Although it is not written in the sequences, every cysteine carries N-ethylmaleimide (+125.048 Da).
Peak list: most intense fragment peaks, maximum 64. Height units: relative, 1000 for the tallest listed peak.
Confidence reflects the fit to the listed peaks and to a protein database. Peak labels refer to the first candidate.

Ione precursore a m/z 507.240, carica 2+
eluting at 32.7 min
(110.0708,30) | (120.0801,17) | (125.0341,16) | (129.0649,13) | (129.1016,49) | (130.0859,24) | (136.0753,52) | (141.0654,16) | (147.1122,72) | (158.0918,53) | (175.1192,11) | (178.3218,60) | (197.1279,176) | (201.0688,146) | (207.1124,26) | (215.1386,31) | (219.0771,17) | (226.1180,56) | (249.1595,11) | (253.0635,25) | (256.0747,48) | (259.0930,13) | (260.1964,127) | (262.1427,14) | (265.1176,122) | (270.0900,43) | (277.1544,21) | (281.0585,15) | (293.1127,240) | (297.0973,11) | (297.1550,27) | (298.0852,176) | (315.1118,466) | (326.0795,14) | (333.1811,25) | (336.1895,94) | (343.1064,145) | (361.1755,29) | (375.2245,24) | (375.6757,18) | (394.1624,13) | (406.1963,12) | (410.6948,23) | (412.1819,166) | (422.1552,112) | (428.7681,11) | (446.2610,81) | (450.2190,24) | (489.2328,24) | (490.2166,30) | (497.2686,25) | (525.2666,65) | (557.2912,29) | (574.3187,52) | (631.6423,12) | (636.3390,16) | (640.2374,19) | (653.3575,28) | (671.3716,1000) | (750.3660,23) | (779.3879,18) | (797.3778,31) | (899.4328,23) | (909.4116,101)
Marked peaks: y1 = 147.1122 | y2 = 260.1964 | y3 = 375.2245 | y4 = 446.2610 | y5 = 574.3187 | y6 = 671.3716 | y6^2+ = 336.1895 | y7 = 899.4328 | y7^2+ = 450.2190 | b2 = 343.1064 | y1-H2O = 129.1016 | y1-NH3 = 130.0859 | y5-NH3 = 557.2912 | y6-H2O = 653.3575 | b2-NH3 = 326.0795 | a2 = 315.1118 | internal PQ = 226.1180 | internal PQA = 297.1550 | internal PQAD = 412.1819 | internal PQADI = 525.2666
Top hit: NCPQADIK
Reliability: secure, 99%
Modifications: only the fixed ones; Explained intensity: 57%; Bond coverage: 7 of 7; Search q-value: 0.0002; Precursor neutral mass: 1012.465 Da; Termini: one end was not made by the enzyme; Residues whose order the peaks leave open: none

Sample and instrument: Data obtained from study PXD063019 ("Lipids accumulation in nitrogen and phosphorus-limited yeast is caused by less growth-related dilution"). Species in the dataset: Yarrowia lipolytica and Rhodotorula toruloides. Recorded for this sample: strain: IFO0880; material: cells; method: label-free data-dependent acquisition, Orbitrap Fusion Lumos. Enzyme used for proteolysis: trypsin. Precursors were fragmented using HCD.